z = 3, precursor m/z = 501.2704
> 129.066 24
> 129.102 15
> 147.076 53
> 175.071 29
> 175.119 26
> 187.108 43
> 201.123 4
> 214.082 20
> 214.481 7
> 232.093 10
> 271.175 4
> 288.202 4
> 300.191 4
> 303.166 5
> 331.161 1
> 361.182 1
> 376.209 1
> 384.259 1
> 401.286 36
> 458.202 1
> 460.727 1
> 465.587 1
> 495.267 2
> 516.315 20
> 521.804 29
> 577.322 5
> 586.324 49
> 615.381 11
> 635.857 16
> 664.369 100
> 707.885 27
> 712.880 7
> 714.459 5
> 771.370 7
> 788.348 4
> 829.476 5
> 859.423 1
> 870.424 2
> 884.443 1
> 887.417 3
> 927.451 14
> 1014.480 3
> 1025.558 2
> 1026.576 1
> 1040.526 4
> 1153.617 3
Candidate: SSGVEGRDVVDLIR [0.99]
Modified residues: none
Molecular formula: C62H108N20O23
Calculated mass: 1500.7896 Da
Error: -0.2 ppm
Share of listed intensity explained: 75%
Bond coverage: 12 of 13
From protein: Hexokinase-2 (Hk2, O08528)
Residues: 177-190
Observed mass: 1500.789 Da
What each peak is: y1 = 175.119, y2 = 288.202, y3 = 401.286, y4 = 516.315, y5 = 615.381, y7 = 829.476, y9²⁺ = 521.804, y10²⁺ = 586.324, y11²⁺ = 635.857, y12²⁺ = 664.369, y13²⁺ = 707.885, b2 = 175.071, b3 = 232.093, b4 = 331.161, b8 = 788.348, b9 = 887.417, y2-NH3 = 271.175, y3-NH3 = 384.259, y10-H2O²⁺ = 577.322, b3-H2O = 214.082, a2 = 147.076, a4 = 303.166, a9 = 859.423, prec-H2O³⁺ = 495.267, int EGRD = 458.202

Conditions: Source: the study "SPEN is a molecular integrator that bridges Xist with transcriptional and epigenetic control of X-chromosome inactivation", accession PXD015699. The sample originates from Mus musculus. Digestion was done with trypsin. Precursors were fragmented using HCD; instrument: Q Exactive HF-X.